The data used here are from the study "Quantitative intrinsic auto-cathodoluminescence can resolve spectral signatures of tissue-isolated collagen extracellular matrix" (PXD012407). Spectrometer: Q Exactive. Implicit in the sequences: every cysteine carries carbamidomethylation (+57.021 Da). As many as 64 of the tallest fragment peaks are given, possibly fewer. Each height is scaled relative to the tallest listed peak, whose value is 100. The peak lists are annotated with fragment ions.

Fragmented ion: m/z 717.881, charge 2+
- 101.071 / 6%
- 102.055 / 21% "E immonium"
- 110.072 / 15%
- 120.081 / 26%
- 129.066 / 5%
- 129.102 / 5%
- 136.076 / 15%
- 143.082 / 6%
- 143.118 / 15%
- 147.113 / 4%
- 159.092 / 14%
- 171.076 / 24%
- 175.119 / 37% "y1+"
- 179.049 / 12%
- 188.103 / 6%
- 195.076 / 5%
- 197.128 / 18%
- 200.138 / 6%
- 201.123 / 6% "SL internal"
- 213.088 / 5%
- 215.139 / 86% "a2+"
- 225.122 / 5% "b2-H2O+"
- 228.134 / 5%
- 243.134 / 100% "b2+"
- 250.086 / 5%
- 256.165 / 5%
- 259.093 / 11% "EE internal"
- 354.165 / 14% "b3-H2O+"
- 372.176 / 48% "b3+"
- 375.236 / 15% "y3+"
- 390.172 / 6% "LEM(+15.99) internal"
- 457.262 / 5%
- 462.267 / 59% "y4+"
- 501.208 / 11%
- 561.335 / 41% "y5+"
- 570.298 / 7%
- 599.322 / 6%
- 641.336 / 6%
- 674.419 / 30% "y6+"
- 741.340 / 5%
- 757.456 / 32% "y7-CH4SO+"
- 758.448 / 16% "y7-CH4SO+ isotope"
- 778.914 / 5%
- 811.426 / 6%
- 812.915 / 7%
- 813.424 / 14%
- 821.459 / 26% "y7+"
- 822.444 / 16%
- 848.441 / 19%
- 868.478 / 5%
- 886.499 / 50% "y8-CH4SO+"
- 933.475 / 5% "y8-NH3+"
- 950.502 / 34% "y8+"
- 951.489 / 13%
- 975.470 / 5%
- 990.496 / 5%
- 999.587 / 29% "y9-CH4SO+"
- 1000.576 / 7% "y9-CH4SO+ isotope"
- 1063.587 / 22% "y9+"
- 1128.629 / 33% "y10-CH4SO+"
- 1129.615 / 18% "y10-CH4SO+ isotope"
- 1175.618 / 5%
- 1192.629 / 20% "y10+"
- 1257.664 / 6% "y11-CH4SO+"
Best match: LEELEM(+15.99)LVSSLR
Confidence in the match: secure, 99%
Lower-ranked matches: none close
Modified residues: oxidation on M6
Molecular formula: C61H107N15O22S
Calculated monoisotopic mass: 1433.7436 Da
Explained intensity: 70%